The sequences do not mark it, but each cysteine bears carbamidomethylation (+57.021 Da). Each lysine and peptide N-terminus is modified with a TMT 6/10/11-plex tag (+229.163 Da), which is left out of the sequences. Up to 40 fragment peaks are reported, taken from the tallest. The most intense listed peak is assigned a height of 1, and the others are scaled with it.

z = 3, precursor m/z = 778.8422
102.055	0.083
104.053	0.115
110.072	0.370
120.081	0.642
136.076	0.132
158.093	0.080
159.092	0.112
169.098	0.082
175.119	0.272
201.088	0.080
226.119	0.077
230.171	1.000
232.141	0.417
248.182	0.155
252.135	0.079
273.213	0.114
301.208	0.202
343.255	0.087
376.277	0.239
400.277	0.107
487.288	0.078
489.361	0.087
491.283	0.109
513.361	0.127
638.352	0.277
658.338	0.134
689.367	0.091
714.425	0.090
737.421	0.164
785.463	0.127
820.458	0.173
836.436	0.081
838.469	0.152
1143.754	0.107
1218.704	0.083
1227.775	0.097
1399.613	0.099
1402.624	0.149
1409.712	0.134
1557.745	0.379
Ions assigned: 376.277 y1 +K; 489.361 y2 +I; 1143.754 y6; 400.277 b2 +GL; 513.361 b3 +I; 102.055 Imm-E; 230.171 tag ion
Proposed peptide: GLIPQLIGVAPEKAIK
Match confidence: 45%
Alternatives: GLLPQLLGVAPEKAIK (prob. 45%)
Observed mass: 2333.505 Da

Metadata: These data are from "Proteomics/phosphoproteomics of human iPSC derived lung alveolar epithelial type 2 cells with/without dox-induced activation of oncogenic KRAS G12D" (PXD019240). The sample was prepared from Homo sapiens. Sample details: strain: iPSC line with NKX2-1 GFP and SFTPC tdTomato reporters; material: iPSC-derived alveolar epithelial type 2 cells; genotype: doxycycline-inducible KRAS G12D in AAVS1; extract: whole proteome; tmt mix: doxycycline vs vehicle. Digestion of the proteins employed trypsin. The peptides were measured on Q Exactive HF-X. Peaks come from MaxQuant's processed lists, in which most multiply charged fragments are given as 1+.